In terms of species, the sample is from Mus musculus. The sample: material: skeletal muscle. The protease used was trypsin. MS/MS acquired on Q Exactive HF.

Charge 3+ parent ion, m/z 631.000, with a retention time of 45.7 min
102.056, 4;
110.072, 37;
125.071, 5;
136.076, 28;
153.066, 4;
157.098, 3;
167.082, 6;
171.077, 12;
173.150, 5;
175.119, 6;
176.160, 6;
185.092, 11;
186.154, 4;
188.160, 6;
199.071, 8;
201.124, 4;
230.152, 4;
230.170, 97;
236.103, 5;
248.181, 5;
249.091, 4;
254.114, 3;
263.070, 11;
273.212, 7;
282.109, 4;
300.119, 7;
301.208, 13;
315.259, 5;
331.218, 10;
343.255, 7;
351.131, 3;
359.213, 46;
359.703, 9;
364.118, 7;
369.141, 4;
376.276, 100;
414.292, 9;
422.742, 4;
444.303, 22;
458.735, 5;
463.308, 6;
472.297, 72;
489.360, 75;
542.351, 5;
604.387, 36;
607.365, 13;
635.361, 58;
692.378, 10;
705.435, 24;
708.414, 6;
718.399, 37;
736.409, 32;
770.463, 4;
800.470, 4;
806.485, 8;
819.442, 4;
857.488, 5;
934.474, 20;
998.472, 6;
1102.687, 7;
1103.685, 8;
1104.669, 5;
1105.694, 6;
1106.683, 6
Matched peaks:
ion	m/z
y1	376.276
intact tag	230.170
y2	489.360
b2	472.297
b3	635.361
b1	359.213
b4-H2O	718.399
y3	604.387
b4	736.409
imm(Y)	136.076
y4	705.435
a2	444.303
b6-CH4SO	934.474
a3	607.365
int. M[Oxidation]D	263.070
a1	331.218
y5	806.485
int. TM[Oxidation]D	364.118
a4	708.414
b6	998.472
b5-CH4SO	819.442
int. TM[Oxidation]	249.091
imm(E)	102.056
Best candidate: [TMT6plex]-EIYTM[Oxidation]DSTTDIK[TMT6plex]
ID confidence: near certain, 99%
Modified residues: a TMT 6/10/11-plex tag on the N-terminus, oxidation on M5 and a TMT 6/10/11-plex tag on K12
Molecular formula: C76[13C]8H137N15[15N]2O29S
Share of listed intensity explained: 72%
Cleavages seen: 10 of 11
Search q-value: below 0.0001
Protein: Lysosome-associated membrane glycoprotein 1 (Lamp1, P11438)
Taxon: Mus musculus